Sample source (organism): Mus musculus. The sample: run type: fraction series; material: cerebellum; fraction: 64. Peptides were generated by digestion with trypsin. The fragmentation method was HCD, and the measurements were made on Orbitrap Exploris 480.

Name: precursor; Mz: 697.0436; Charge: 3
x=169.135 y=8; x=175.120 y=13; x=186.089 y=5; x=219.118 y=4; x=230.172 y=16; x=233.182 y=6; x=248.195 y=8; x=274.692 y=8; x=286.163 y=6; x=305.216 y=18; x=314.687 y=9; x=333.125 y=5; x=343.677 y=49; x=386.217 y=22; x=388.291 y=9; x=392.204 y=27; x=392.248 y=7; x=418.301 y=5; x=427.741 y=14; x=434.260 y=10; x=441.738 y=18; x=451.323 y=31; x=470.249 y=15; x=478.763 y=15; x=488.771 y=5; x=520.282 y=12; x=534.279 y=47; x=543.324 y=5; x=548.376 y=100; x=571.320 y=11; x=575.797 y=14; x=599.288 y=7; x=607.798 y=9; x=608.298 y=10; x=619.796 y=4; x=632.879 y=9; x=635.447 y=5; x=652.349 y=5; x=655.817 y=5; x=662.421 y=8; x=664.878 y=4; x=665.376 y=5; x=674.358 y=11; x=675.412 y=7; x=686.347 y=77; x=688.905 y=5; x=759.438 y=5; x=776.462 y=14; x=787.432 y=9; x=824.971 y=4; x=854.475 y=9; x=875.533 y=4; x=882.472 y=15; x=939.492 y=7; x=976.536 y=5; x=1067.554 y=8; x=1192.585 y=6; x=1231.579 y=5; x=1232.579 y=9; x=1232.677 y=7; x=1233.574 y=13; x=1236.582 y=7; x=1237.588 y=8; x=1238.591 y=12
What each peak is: 186.089 is internal-GQ, 274.692 is y2^2, 286.163 is b2^2, 305.216 is tag ion, 333.125 is internal-GQM[+15.9949], 343.677 is b3^2, 392.204 is b4^2, 434.260 is b1, 441.738 is b5^2, 451.323 is y1, 470.249 is b6^2, 534.279 is b7^2, 543.324 is a2, 548.376 is y2, 571.320 is b2, 599.288 is b8-NH3^2, 607.798 is b8^2, 608.298 is b8^2 iso1, 662.421 is y3, 686.347 is b3, 759.438 is y4-NH3, 776.462 is y4, 854.475 is a5, 875.533 is y5, 882.472 is b5, 939.492 is b6, 1067.554 is b7
Likeliest peptide: [+304.2071]-EHDPVGQM[+15.9949]VNNPK[+304.2071] (0.99)
Molecular formula: C77[13C]14H147N21[15N]4O28S
Theoretical neutral mass: 2088.0919 Da
Bond coverage: 12 of 12
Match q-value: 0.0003
Observed mass: 2088.109 Da